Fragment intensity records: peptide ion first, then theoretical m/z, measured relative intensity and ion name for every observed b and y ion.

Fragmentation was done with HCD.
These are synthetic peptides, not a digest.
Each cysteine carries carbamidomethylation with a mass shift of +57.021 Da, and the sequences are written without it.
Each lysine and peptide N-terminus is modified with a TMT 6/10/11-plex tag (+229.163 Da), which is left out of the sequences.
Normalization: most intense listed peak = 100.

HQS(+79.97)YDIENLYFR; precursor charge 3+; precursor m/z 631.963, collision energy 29
mz 175.119 abund 14 "y1"
mz 248.147 abund 6 "b2^2+"
mz 322.187 abund 16 "y2"
mz 331.647 abund 8 "b3^2+"
mz 367.229 abund 29 "b1"
mz 421.214 abund 5 "y6^2+"
mz 470.692 abund 100 "b5^2+"
mz 485.251 abund 37 "y3"
mz 495.288 abund 7 "b2"
mz 527.234 abund 4 "b6^2+"
mz 591.755 abund 9 "b7^2+"
mz 598.335 abund 27 "y4"
mz 648.777 abund 7 "b8^2+"
mz 712.378 abund 52 "y5"
mz 841.420 abund 60 "y6"
mz 940.376 abund 12 "b5"
mz 954.504 abund 18 "y7"
mz 1053.460 abund 3 "b6"
mz 1069.531 abund 12 "y8"
mz 1232.595 abund 3 "y9"

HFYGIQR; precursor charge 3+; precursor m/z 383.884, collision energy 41
mz 175.119 abund 44 "y1"
mz 184.118 abund 12 "b1^2+"
mz 303.178 abund 14 "y2"
mz 367.229 abund 100 "b1"
mz 416.262 abund 5 "y3"
mz 473.283 abund 38 "y4"
mz 514.298 abund 11 "b2"
mz 636.346 abund 11 "y5"
mz 677.361 abund 1 "b3"
mz 734.382 abund 2 "b4"

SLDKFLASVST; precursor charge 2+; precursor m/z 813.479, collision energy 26
mz 207.098 abund 3 "y2"
mz 317.202 abund 3 "b1"
mz 430.286 abund 2 "b2"
mz 525.323 abund 6 "b5^2+"
mz 545.313 abund 25 "b3"
mz 581.865 abund 23 "b6^2+"
mz 617.384 abund 43 "b7^2+"
mz 660.900 abund 58 "b8^2+"
mz 710.434 abund 100 "b9^2+"
mz 753.950 abund 64 "b10^2+"
mz 1049.640 abund 1 "b5"
mz 1081.646 abund 10 "y8"
mz 1196.672 abund 2 "y9"
mz 1309.756 abund 1 "y10"

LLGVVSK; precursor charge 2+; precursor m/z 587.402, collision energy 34
mz 343.254 abund 100 "b1"
mz 376.276 abund 24 "y1"
mz 456.338 abund 64 "b2"
mz 463.308 abund 57 "y2"
mz 513.360 abund 37 "b3"
mz 562.376 abund 63 "y3"
mz 612.428 abund 58 "b4"
mz 661.445 abund 19 "y4"
mz 711.497 abund 36 "b5"
mz 718.466 abund 97 "y5"
mz 798.529 abund 12 "b6"
mz 831.550 abund 94 "y6"